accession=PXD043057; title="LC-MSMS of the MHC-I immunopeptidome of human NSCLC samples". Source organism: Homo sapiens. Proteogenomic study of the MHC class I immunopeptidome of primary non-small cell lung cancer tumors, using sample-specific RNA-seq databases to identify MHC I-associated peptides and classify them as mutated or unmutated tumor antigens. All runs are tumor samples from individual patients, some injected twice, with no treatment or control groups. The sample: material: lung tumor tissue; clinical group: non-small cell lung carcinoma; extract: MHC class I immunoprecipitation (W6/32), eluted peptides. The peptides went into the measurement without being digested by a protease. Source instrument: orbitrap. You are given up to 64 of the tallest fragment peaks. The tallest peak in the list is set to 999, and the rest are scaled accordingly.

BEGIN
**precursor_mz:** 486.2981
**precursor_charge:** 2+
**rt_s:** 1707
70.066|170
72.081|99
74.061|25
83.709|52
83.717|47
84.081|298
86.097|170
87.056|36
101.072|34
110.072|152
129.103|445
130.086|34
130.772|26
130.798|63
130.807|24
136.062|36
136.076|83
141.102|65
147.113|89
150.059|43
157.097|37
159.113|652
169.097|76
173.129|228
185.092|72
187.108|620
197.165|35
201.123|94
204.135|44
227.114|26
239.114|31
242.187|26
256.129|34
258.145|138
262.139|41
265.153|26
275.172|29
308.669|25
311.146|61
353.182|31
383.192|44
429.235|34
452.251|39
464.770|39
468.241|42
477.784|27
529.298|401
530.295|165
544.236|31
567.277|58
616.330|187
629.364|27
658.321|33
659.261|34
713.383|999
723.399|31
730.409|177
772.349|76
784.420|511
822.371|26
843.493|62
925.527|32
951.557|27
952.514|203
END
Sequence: KITVPASQK - 99%
Modifications: none
Formula: C43H78N12O13
Calculated monoisotopic mass: 970.5811 Da
Error: +0.5 ppm
Intensity explained: 40%
Taxon: Homo sapiens
Fragment assignments: y_1 +K (147.113), y_2 +Q (275.172), y_5 +PAS (530.295), y_6 +V (629.364), y_7 +T (730.409), y_8 +I (843.493), b_2 +KI (242.187), y_1-H2O (129.103), y_1-NH3 (130.086), y_2-NH3 (258.145), y_7-NH3 (713.383), parent-NH3^2+ (477.784), int(PAS) (256.129), P immonium (70.066), V immonium (72.081), T immonium (74.061), K-NH3 immonium (84.081), L/I immonium (86.097), Q immonium (101.072)